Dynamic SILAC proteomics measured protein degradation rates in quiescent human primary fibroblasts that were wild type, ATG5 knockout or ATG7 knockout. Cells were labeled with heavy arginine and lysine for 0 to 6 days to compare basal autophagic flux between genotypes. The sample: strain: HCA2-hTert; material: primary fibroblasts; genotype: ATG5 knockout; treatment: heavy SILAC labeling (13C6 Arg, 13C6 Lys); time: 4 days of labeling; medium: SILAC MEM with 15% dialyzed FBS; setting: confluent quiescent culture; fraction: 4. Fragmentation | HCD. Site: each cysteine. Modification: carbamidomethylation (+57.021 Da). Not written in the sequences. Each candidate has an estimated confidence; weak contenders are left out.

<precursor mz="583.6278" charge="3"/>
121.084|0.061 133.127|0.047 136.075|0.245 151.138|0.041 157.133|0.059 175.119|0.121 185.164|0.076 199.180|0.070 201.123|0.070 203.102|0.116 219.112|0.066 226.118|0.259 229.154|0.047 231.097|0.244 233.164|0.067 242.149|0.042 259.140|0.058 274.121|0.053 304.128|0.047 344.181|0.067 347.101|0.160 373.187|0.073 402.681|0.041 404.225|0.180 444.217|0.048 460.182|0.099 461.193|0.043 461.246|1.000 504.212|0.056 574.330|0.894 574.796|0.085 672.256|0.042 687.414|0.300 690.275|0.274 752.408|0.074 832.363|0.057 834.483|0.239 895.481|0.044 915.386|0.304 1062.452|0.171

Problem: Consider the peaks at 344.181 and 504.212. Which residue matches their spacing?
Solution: They sit 160.031 apart, and that matches cysteine (C) with carbamidomethylation (residue mass 160.031).

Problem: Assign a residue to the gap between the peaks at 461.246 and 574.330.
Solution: Here the gap is 113.084, a match for leucine or isoleucine (L/I) with its residue mass of 113.084.

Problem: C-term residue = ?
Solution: Arginine (R).

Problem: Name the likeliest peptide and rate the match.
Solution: TEICADPQFIIGGATR (very strong, 99%)

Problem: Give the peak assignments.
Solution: 461.246 (y5); 574.330 (y6); 915.386 (b8); 687.414 (y7); 690.275 (b6); 226.118 (int PQ); 231.097 (b2); 834.483 (y8); 404.225 (y4); 1062.452 (b9); 347.101 (int CAD); 175.119 (y1); 203.102 (a2); 460.182 (int ICAD); 373.187 (int PQF); 344.181 (b3); 259.140 (y2-17); 504.212 (b4); 274.121 (int IC); 444.217 (y5-17)

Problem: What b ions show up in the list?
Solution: b2, b3, b4, b6, b8 and b9.

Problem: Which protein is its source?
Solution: Calpain-2 catalytic subunit (CAPN2, P17655), residues 79 to 94.

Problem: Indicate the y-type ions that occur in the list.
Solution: y1, y4, y5, y6, y7 and y8.

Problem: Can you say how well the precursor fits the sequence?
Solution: That is an error of +3.0 ppm, since the calculated m/z is 583.6260.